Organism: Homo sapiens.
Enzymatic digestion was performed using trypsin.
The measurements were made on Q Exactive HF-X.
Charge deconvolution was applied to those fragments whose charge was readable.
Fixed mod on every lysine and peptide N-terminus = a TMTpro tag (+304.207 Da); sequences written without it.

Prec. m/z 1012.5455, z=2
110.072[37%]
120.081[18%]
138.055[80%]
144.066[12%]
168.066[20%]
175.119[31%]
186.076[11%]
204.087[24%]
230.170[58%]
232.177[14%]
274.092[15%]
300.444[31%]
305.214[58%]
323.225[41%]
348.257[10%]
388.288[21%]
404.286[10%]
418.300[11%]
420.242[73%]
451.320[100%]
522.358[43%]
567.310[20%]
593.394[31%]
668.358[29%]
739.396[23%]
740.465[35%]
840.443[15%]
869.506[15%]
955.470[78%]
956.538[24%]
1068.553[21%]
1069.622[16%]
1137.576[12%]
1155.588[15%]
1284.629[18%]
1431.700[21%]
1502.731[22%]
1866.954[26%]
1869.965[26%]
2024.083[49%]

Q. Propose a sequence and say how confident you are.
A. DFTATDLSEFAAK - almost certain

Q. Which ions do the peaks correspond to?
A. y1 +K = 451.320 | y2 +A = 522.358 | y3 +A = 593.394 | y4 +F = 740.465 | y5 +E = 869.506 | y6 +S = 956.538 | y7 +L = 1069.622 | b1 +D = 420.242 | b2 +F = 567.310 | b3 +T = 668.358 | b4 +A = 739.396 | b5 +T = 840.443 | b6 +D = 955.470 | b7 +L = 1068.553 | b8 +S = 1155.588 | b9 +E = 1284.629 | b10 +F = 1431.700 | b11 +A = 1502.731 | b8-H2O = 1137.576 | p = 2024.083 | immonium F = 120.081 | intact tag = 305.214

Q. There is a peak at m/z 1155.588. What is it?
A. m/z 1155.588 is b8: the first 8 residues (DFTATDLS), charge 1+.

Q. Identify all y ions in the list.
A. y1, y2, y3, y4, y5, y6 and y7.